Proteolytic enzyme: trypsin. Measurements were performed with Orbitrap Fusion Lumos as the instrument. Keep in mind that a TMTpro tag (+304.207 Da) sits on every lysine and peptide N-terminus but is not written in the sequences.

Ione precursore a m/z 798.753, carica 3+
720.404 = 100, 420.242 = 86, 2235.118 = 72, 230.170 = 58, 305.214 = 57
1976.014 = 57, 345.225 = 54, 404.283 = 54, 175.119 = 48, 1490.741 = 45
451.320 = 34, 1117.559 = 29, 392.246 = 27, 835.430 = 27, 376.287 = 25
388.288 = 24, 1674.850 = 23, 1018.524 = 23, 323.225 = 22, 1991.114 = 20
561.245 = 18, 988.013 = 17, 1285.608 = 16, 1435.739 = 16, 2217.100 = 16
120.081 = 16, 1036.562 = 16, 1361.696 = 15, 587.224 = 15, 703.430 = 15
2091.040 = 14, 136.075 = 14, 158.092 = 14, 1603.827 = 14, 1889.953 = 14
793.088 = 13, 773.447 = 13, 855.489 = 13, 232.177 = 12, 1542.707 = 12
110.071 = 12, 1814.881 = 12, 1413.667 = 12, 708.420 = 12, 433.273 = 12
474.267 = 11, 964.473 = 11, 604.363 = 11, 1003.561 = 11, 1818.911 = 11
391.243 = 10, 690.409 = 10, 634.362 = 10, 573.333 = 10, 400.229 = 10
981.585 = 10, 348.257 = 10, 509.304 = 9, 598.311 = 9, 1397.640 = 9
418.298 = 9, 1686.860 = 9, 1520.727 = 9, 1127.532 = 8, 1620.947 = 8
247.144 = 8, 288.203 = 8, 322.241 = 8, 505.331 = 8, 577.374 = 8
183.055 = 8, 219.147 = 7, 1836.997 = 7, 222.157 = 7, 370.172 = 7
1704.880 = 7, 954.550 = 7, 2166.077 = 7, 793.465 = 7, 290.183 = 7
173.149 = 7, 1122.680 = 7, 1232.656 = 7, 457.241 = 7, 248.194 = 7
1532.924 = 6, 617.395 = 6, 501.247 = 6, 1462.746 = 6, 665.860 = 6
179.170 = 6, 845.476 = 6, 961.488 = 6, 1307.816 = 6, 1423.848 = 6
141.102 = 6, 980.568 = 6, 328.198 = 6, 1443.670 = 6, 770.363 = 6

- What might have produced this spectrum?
  #1 N[Deamidated]KEQGTYEDFVEGLR, probability 99%

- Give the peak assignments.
  - Imm-F, 120.08
- Imm-Y, 136.08
- y_1-NH3, 158.09
- y_1, 175.12
- y_2, 288.20
- whole tag, 305.21
- y_3-NH3, 328.20
- y_3, 345.23
- a_1, 392.25
- b_1, 420.24
- y_4-NH3, 457.24
- y_4, 474.27
- y_5, 573.33
- b_6²⁺, 634.36
- internal-KEQ, 690.41
- y_6, 720.40
- y_7, 835.43
- y_8, 964.47
- b_3, 981.59
- y_14²⁺, 988.01
- y_9, 1127.53
- y_11, 1285.61
- y_12, 1413.67
- y_13, 1542.71
- b_9, 1674.85